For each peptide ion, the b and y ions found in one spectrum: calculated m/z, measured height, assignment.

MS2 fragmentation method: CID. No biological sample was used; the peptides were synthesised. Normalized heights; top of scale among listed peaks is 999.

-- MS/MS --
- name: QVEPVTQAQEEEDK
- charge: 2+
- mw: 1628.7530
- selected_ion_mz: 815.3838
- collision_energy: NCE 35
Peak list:
- 262.140 [40] "y2"
- 357.177 [190] "b3"
- 391.182 [50] "y3"
- 520.225 [110] "y4"
- 539.238 [20] "y9^2"
- 553.298 [70] "b5"
- 637.299 [899] "y11^2"
- 649.268 [120] "y5"
- 654.346 [30] "b6"
- 701.820 [220] "y12^2"
- 751.354 [10] "y13^2"
- 777.326 [190] "y6"
- 782.404 [60] "b7"
- 848.363 [440] "y7"
- 853.441 [30] "b8"
- 976.422 [270] "y8"
- 981.500 [20] "b9"
- 1077.469 [849] "y9"
- 1110.543 [30] "b10"
- 1176.538 [20] "y10"
- 1239.585 [30] "b11"
- 1273.591 [999] "y11"
- 1368.628 [30] "b12"
- 1402.633 [230] "y12"
- 1483.655 [30] "b13"

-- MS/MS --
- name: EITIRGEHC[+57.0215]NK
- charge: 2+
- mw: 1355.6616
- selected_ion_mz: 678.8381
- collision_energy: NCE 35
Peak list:
- 243.134 [23] "b2"
- 261.156 [45] "y2"
- 372.658 [11] "y6^2"
- 421.186 [91] "y3"
- 468.749 [11] "b8^2"
- 548.764 [68] "b9^2"
- 558.245 [284] "y4"
- 605.785 [250] "b10^2"
- 613.367 [91] "b5"
- 614.317 [397] "y10^2"
- 670.388 [999] "b6"
- 687.288 [23] "y5"
- 744.309 [57] "y6"
- 799.431 [352] "b7"
- 900.410 [45] "y7"
- 936.490 [193] "b8"
- 1013.495 [11] "y8"
- 1096.520 [68] "b9"
- 1114.542 [34] "y9"
- 1210.563 [23] "b10"

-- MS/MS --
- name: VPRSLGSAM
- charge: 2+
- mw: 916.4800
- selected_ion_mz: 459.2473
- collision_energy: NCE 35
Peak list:
- 150.058 [300] "y1"
- 197.128 [10] "b2"
- 221.095 [170] "y2"
- 277.176 [10] "b5^2"
- 308.127 [40] "y3"
- 349.203 [10] "b7^2"
- 353.230 [50] "b3"
- 365.149 [70] "y4"
- 384.722 [340] "b8^2"
- 409.713 [400] "y8^2"
- 440.262 [40] "b4"
- 478.233 [10] "y5"
- 553.346 [160] "b5"
- 565.265 [30] "y6"
- 610.367 [110] "b6"
- 697.399 [340] "b7"
- 721.366 [90] "y7"
- 768.436 [999] "b8"
- 818.419 [140] "y8"

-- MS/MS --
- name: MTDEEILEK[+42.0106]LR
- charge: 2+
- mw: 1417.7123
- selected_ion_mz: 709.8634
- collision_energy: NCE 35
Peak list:
- 233.095 [20] "b2"
- 288.203 [120] "y2"
- 348.122 [30] "b3"
- 458.309 [400] "y3"
- 477.165 [60] "b4"
- 587.351 [669] "y4"
- 593.819 [20] "y9^2"
- 606.208 [160] "b5"
- 644.343 [40] "y10^2"
- 700.435 [999] "y5"
- 719.292 [110] "b6"
- 813.519 [390] "y6"
- 832.376 [260] "b7"
- 942.562 [200] "y7"
- 961.418 [190] "b8"
- 1071.604 [70] "y8"
- 1131.524 [180] "b9"
- 1186.631 [190] "y9"
- 1244.608 [300] "b10"
- 1287.679 [30] "y10"

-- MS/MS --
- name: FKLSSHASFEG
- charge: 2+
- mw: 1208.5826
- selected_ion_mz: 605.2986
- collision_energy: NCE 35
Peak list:
- 205.082 [20] "y2"
- 276.171 [110] "b2"
- 352.150 [40] "y3"
- 389.255 [60] "b3"
- 429.727 [30] "b8^2"
- 439.182 [20] "y4"
- 476.287 [50] "b4"
- 503.261 [100] "b9^2"
- 510.219 [60] "y5"
- 531.764 [110] "y10^2"
- 563.319 [30] "b5"
- 567.783 [999] "b10^2"
- 647.278 [40] "y6"
- 700.378 [100] "b6"
- 734.310 [70] "y7"
- 771.415 [130] "b7"
- 821.342 [140] "y8"
- 858.447 [90] "b8"
- 934.427 [400] "y9"
- 1005.515 [110] "b9"